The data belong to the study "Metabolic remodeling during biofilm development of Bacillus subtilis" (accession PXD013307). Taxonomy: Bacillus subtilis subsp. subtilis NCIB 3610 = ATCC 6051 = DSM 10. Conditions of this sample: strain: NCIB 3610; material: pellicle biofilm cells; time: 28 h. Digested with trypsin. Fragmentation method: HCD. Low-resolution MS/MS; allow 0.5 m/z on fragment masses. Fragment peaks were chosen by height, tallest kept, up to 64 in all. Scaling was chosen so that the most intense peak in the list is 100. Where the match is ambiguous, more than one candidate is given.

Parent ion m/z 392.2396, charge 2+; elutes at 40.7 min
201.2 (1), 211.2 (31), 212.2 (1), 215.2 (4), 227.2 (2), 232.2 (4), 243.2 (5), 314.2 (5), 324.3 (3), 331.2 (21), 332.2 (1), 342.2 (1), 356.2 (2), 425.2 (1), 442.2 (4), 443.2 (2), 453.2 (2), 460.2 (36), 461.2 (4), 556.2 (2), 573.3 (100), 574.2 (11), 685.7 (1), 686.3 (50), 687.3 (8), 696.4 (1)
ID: PLIEVGR
How sure: 0.99
Share of listed intensity explained: 93%
Cleavages seen: 5 of 6
Protein match: Vegetative catalase (katA, P26901)
Measured neutral mass: 782.465 Da
Termini: one end was not made by the enzyme
Residues the ladder does not order: G6-R7
Fragment assignments: 211.2 = b2, 215.2 = y2-17, 232.2 = y2, 314.2 = y3-17, 324.3 = b3, 331.2 = y3, 442.2 = y4-18, 453.2 = b4, 460.2 = y4, 461.2 = y4+i, 573.3 = y5, 574.2 = y5+i, 686.3 = y6, 687.3 = y6+i